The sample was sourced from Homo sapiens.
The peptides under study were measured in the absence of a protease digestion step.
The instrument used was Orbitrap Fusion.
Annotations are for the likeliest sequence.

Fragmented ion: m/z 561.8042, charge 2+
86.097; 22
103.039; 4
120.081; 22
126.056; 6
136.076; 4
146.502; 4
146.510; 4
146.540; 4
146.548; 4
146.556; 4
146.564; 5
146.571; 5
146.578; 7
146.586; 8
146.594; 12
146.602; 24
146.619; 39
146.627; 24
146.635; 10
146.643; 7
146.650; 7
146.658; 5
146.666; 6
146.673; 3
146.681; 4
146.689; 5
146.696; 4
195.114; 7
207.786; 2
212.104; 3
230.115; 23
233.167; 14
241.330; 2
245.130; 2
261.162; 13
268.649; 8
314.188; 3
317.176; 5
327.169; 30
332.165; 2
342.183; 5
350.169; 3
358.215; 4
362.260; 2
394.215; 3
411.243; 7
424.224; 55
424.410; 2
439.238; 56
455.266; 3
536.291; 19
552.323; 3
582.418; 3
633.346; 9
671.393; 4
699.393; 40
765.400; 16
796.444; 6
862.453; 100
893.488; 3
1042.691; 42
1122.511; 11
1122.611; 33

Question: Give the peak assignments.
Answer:
y3 +PGG 230.115
y4 +P 327.169
y5 +P 424.224
y8 +PPF 765.400
y9 +P 862.453
b2 +FL 261.162
b3 +P 358.215
b4 +P 455.266
b5 +P 552.323
b6 +F 699.393
b7 +P 796.444
y3-H2O 212.104
a2 233.167
a6 671.393
precursor 1122.611
PP internal 195.114
PF internal 245.130
PPF internal 342.183
PPPF internal 439.238
PPPFP internal 536.291
PPPFPP internal 633.346
Imm-L/I 86.097
Imm-F 120.081

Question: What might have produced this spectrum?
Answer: FLPPPFPPPGG, probability 99%

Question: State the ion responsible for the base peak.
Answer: The peak at m/z 862.453 comes from y9, that is, the last 9 residues (PPPFPPPGG), charge 1+.

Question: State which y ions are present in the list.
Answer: y3, y4, y5, y8 and y9.

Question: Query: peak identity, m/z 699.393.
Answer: m/z 699.393: b6, the first 6 residues (FLPPPF), charge 1+.

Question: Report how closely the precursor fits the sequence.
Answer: Against the calculated m/z of 561.8028, the error is +2.6 ppm.